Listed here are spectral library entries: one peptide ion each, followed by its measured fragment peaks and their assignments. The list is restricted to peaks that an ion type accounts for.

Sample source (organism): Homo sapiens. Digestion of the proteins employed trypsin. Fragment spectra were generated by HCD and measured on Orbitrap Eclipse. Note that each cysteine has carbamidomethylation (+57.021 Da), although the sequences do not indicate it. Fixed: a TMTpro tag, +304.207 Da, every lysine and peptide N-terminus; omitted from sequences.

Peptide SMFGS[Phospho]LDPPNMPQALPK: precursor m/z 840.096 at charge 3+
    184.107 <3> (PN-CO internal)
    195.112 <2> (PP internal)
    198.123 <3> (PQ-CO internal)
    212.102 <9> (PN internal)
    226.117 <19> (PQ internal)
    274.689 <3> (y2++)
    297.154 <26> (PQA internal)
    305.213 <6> (whole tag)
    309.154 <22> (PPN internal)
    343.142 <4> (PNM internal)
    392.245 <6> (b1)
    410.239 <5> (PQAL internal)
    440.195 <14> (PPNM internal)
    451.319 <17> (y1)
    479.304 <2> (y6++)
    523.285 <6> (b2)
    548.372 <100> (y2)
    661.456 <8> (y3)
    665.307 <4> (PPNMPQ internal)
    670.354 <10> (b3)
    698.899 <6> (y10++)
    727.377 <4> (b4)
    732.493 <7> (y4)
    796.397 <9> (b5-H3PO4)
    909.480 <8> (b6-H3PO4)
    957.602 <11> (y6)
    1024.506 <56> (b7-H3PO4)
    1122.482 <14> (b7)
    1332.651 <2> (b10-H3PO4)
    1333.657 <3> (b10-H3PO4 isotope)
Probability: 99%